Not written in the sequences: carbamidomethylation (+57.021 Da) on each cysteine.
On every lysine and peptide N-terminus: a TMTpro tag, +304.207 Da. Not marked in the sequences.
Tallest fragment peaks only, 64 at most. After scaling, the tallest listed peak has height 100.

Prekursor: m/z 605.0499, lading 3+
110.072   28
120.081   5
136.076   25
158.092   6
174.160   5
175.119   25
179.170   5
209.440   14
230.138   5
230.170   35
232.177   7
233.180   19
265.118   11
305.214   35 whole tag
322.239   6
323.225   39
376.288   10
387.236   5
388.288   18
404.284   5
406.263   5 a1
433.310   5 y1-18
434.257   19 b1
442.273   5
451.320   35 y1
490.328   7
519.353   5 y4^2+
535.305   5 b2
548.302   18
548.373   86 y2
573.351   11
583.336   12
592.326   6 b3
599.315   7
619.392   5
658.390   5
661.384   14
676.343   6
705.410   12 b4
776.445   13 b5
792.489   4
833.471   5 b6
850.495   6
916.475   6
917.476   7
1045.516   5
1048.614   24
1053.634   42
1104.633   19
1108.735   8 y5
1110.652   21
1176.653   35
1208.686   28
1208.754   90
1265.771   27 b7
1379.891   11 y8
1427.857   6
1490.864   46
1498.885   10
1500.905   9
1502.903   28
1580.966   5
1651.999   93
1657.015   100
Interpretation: ETGLAGKPK
Confidence: very strong
PTMs: only the fixed ones
Molecular formula: C63[13C]21H144N14[15N]6O22
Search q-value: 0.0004
Taxon: Python bivittatus
Neutral mass: 1812.128 Da
Residues the ladder does not order: none

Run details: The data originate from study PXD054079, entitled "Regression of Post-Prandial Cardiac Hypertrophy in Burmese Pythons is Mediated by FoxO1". Sample source (organism): Python bivittatus. Sample conditions: material: heart ventricle tissue; mixed: pooled feeding timepoints (TMT multiplex). For digestion, trypsin was used. The instrument in this experiment was Q Exactive HF-X. Processing: isotope clusters collapsed and converted to charge 1; other peaks left as measured.